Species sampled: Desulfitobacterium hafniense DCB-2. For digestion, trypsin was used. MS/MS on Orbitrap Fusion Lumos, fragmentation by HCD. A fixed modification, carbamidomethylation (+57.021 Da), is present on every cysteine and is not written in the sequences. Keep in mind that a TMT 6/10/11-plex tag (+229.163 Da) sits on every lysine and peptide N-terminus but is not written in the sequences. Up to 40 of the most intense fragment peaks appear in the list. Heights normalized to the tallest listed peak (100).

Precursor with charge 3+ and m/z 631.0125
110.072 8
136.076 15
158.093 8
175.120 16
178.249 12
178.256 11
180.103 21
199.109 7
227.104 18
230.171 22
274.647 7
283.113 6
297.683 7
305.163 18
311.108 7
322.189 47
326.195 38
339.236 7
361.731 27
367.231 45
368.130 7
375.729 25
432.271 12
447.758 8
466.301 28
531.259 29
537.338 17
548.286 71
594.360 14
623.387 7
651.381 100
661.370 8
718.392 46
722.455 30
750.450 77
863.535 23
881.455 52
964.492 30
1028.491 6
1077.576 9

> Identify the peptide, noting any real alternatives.
HVAGGVLM(ox)YGIPEFR (confidence 99%)

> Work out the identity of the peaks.
b5	651.38
b6	750.45
y4	548.29
y7	881.46
y2	322.19
y6	718.39
b1	367.23
b5^2	326.20
a6	722.46
y8-CH4SO	964.49
y4-NH3	531.26
b2	466.30
b6^2	375.73
b7	863.54
tag ion	230.17
PE internal	227.10
y2-NH3	305.16
b3	537.34
y1	175.12
Y immonium	136.08
b4	594.36
b7^2	432.27
y9-CH4SO	1077.58
y5	661.37
y1-NH3	158.09
H immonium	110.07
a1	339.24
b4^2	297.68
a5	623.39
y4^2	274.65
M(ox)Y internal	311.11
PE-CO internal	199.11
M(ox)YG internal	368.13
y8	1028.49
M(ox)Y-CO internal	283.11

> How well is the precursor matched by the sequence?
Calculation gives m/z 631.0081, hence an error of +7.0 ppm.